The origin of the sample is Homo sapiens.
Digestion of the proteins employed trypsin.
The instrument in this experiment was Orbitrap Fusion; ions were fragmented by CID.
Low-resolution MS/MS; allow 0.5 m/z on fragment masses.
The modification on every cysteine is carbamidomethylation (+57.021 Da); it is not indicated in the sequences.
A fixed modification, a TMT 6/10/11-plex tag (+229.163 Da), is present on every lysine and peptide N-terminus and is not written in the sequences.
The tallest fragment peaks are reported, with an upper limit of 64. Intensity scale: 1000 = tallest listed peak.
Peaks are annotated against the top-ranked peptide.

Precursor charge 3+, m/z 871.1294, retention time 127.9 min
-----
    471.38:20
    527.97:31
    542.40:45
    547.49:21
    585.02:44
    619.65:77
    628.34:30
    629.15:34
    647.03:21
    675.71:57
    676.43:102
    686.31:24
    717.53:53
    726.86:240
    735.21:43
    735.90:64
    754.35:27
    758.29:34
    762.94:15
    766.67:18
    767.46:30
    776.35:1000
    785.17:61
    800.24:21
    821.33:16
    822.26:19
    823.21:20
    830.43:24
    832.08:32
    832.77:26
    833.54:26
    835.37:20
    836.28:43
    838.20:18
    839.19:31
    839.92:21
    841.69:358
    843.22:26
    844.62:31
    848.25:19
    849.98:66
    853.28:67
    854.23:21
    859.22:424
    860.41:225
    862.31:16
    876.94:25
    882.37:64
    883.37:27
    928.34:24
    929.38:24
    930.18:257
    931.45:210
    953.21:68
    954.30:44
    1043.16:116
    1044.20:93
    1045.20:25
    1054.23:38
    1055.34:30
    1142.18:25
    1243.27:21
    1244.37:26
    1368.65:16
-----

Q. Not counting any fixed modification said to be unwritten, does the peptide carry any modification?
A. No reportable modification.

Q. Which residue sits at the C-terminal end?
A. R = arginine.

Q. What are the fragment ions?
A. 647.03 is y5, 859.22 is y7 +PD, 930.18 is y8 +A, 1043.16 is y9 +L, 1243.27 is y11 +TV, 686.31 is b5, 882.37 is b7 +PV, 628.34 is b12++, 1368.65 is b13 +I, 735.21 is b14++ +T, 841.69 is b16++ +VL, 876.94 is b17++ +A, 726.86 is b14-NH3++ or b14-H2O++, 776.35 is b15-H2O++ or b15-NH3++, 860.41 is y7 13C, 883.37 is b7 13C, 1044.20 is y9 13C

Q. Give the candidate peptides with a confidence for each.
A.
1. QIASGPVATGGSITVLAPDSCQPR (0.99)

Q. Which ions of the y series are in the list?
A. y5, y7, y8, y9 and y11.

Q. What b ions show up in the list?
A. b5, b7, b12, b13, b14, b16 and b17.

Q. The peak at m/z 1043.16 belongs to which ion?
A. At m/z 1043.16: y9, corresponding to the last 9 residues (LAPDSCQPR), charge 1+.